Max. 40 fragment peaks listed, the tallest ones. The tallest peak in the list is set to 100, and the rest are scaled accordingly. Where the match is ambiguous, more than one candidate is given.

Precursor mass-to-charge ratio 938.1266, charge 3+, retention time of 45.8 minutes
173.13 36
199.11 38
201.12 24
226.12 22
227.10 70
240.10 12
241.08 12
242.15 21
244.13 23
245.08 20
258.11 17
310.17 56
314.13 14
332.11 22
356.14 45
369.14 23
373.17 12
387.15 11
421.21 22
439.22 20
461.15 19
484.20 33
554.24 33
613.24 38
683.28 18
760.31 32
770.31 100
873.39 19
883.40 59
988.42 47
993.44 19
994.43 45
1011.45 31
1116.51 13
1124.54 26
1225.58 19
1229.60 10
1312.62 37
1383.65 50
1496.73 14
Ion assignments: 310.17 -> y2 | 439.22 -> y3 | 554.24 -> y4 | 683.28 -> y5 | 770.31 -> y6 | 883.40 -> y7 | 1011.45 -> y8 | 1124.54 -> y9 | 1225.58 -> y10 | 1312.62 -> y11 | 1383.65 -> y12 | 1496.73 -> y13 | 201.12 -> b2 | 421.21 -> y3-H2O | 993.44 -> y8-H2O | 994.43 -> y8-NH3 | 173.13 -> a2 | 199.11 -> internal PE-CO | 227.10 -> internal PE | 240.10 -> internal EQ-H2O | 242.15 -> internal LQ | 244.13 -> internal DK | 245.08 -> internal ED | 258.11 -> internal EQ | 314.13 -> internal SPE | 332.11 -> internal SED | 356.14 -> internal PEE | 369.14 -> internal EEQ-H2O | 387.15 -> internal EEQ | 461.15 -> internal SEDE | 484.20 -> internal PEEQ | 613.24 -> internal PEEQE | 760.31 -> internal PEEQEF
Ranked matches:
1. ISPEEQEFLDKIASTLQISEDEYK, confident
PTMs: none
Formula: C124H194N28O46
Mass error: -4.3 ppm
Share of listed intensity explained: 89%
Cleavages seen: 13 of 23
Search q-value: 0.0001
From protein: Co-chaperone DjlA N-terminal domain-containing protein (Fjoh_0532, A5FMJ4)
Residues: 32-55
Organism: Flavobacterium johnsoniae
Neutral mass: 2811.358 Da
Residues the ladder does not order: I1-S2, P3-K11, Y23-K24

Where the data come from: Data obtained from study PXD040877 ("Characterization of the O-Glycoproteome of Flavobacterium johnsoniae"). The biological material was derived from Flavobacterium johnsoniae UW101. Recorded for this sample: strain: UW101; material: soluble fraction; extract: SDS-PAGE gel bands, trypsin digest. Peptides were generated by digestion with trypsin. The instrument used was Orbitrap Fusion Lumos.